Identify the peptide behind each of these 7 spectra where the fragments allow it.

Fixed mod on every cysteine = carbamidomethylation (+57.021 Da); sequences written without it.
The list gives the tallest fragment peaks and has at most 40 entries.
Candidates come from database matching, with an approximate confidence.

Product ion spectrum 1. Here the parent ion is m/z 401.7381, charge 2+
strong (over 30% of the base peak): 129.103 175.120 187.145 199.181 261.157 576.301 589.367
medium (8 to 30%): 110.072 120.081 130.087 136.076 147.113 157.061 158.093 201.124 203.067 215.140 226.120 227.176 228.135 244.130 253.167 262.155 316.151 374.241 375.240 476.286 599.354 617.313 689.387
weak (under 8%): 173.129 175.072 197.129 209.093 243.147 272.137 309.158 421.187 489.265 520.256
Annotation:
- y1 +K, 147.113
- y2 +N, 261.157
- y3 +I, 374.241
- y4 +D, 489.265
- y5 +S, 576.301
- y6 +I, 689.387
- b2 +LI, 227.176
- y1-H2O, 129.103
- y1-NH3, 130.087
- y2-H2O, 243.147
- y2-NH3, 244.130
- a2, 199.181
- int(IS-CO), 173.129
- int(SD-CO), 175.072
- int(IS), 201.124
- int(SD), 203.067
- int(IN), 228.135
- int(ISD), 316.151
Candidates, best first:
1. LISDINK | 90%
Mods: none | Molecular formula: C35H63N9O12 | Cleavages seen: 6 of 6

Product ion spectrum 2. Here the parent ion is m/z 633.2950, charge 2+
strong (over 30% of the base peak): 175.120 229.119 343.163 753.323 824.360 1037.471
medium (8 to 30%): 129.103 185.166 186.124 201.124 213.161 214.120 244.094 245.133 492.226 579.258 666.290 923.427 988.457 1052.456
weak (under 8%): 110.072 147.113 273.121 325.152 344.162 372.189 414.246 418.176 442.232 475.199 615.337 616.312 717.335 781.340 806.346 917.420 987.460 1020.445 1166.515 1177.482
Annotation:
- y1 +R, 175.120
- y4 +GPM(+31.99), 492.226
- y5 +S, 579.258
- y6 +S, 666.290
- y7 +S, 753.323
- y8 +A, 824.360
- y9 +V, 923.427
- y10 +N, 1037.471
- y11 +E, 1166.515
- b2 +VE, 229.119
- b3 +N, 343.163
- b4 +V, 442.232
- y3-NH3, 418.176
- y4-NH3, 475.199
- y8-H2O, 806.346
- y10-NH3, 1020.445
- b3-H2O, 325.152
- a2, 201.124
- int(NV-CO), 186.124
- int(NV), 214.120
- int(EN), 244.094
- int(NVAS), 372.189
Candidates, best first:
1. VENVASSSGPM(+31.99)R | 85%
Mods: dioxidation on M11 | Molecular formula: C49H84N16O21S | Cleavages seen: 9 of 11

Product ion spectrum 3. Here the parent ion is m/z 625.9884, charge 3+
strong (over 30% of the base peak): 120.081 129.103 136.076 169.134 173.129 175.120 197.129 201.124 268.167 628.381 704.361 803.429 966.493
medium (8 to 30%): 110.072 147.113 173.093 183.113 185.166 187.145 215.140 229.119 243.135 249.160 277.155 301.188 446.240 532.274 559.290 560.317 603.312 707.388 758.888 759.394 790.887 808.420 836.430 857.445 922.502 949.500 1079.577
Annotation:
- y1 +R, 175.120
- y5, 559.290
- y13^2, 790.887
- b2 +VP, 197.129
- a2, 169.134
- immonium F, 120.081
Candidates, best first:
1. VPVFRPMDLM(+31.99)VEASPR | 20%
2. VPVFRPM(+31.99)DLMVEASPR | 10%
The peaks do not settle the modification site.

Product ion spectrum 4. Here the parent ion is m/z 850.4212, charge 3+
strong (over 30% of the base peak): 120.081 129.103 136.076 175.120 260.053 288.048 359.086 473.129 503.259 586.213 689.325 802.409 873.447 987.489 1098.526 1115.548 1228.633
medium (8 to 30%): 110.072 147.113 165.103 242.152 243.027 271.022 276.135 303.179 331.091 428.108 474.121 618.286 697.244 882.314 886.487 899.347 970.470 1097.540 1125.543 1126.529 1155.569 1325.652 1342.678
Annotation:
- y1 +R, 175.120
- y2 +Q, 303.179
- y4 +AE, 503.259
- y5 +D, 618.286
- y6 +A, 689.325
- y7 +I, 802.409
- y8 +A, 873.447
Candidates, best first:
1. AEIDSVKKQ(+0.98)CSSLQTAIADAEQR | 45%
2. AEIDSVKKQCSSLQ(+0.98)TAIADAEQR | 35%
3. AEIDSVKKQCSSLQTAIADAEQR at M+1 | 10%
Deamidation and a 13C precursor both add about 1 Da.

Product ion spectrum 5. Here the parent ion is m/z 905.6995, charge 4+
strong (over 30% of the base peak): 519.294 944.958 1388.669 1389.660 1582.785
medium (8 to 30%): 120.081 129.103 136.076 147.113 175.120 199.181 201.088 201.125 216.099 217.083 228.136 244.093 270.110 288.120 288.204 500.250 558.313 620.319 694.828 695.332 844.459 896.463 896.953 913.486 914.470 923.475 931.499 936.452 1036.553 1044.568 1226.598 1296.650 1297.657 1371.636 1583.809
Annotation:
- y1 +K, 147.113
- y6, 620.319
- y13, 1389.660
- y13^2, 695.332
- y18^2, 944.958
- y27^2, 1388.669
- y30^2 +M(+15.99)QL, 1582.785
- b7, 844.459
- b8 +S, 931.499
- b9 +L, 1044.568
- y1-H2O, 129.103
- y13-H2O, 1371.636
- y18-NH3^2, 936.452
- b8-H2O, 913.486
- b8-NH3, 914.470
- a2, 199.181
- int(AE), 201.088
- int(LS), 201.125
- int(NT), 216.099
- int(ES), 217.083
- int(NI), 228.136
- int(GPN(+0.98)), 270.110
- int(AES), 288.120
- immonium F, 120.081
- immonium Y, 136.076
Candidates, best first:
1. LITQM(+15.99)QLSLAESEASLGNTNIPASDHYVGPN(+0.98)GFK | 45%
2. LITQM(+15.99)QLSLAESEASLGN(+0.98)TNIPASDHYVGPNGFK | 5%
3. LITQM(+15.99)QLSLAESEASLGNTN(+0.98)IPASDHYVGPNGFK | 5%
The peaks do not settle the modification site.

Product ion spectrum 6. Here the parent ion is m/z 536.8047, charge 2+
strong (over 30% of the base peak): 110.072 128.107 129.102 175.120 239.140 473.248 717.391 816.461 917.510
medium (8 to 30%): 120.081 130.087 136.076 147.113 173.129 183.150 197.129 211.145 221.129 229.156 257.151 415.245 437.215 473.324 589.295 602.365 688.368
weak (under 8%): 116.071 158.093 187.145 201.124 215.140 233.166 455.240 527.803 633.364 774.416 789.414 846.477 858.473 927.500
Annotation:
- y1 +K, 147.113
- y4 +AVR, 473.324
- y5 +E, 602.365
- y6 +D, 717.391
- y7 +V, 816.461
- y8 +T, 917.510
- b2 +(+42.01)-LT, 257.151
- y1-H2O, 129.102
- y1-NH3, 130.087
- b2-H2O, 239.140
- b8-NH3^2, 455.240
- a1, 128.107
- a2, 229.156
- p-H2O^2, 527.803
- int(TV-CO), 173.129
- int(TV), 201.124
Candidates, best first:
1. (+42.01)-LTVDEAVRK | 85%
Mods: acetylation on the N-terminus | Molecular formula: C46H81N13O16 | Cleavages seen: 6 of 8

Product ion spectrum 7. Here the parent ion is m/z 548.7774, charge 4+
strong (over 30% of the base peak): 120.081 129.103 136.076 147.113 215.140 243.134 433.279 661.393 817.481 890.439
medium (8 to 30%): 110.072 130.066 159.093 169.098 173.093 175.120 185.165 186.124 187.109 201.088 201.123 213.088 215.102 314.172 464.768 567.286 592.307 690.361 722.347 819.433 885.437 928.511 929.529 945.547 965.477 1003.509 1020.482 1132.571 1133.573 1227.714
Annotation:
- y1 +K, 147.113
- y9^2, 592.307
- b2 +VD, 215.102
- b3 +V, 314.172
- y1-H2O, 129.103
- a2, 187.109
- immonium H, 110.072
- immonium W, 159.093
Candidates, best first:
1. VDVNAPDVQAPDWHLKM(+31.99)PK | 25%
2. VDVNAPDVQAPDW(+31.99)HLKMPK | 15%
The peaks do not settle the modification site.

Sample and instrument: Taxon: Homo sapiens. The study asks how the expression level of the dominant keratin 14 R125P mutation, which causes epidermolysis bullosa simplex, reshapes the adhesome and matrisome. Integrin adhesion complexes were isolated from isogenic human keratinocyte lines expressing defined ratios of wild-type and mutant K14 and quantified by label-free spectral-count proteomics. Digestion: trypsin. Spectrometer: Q Exactive HF.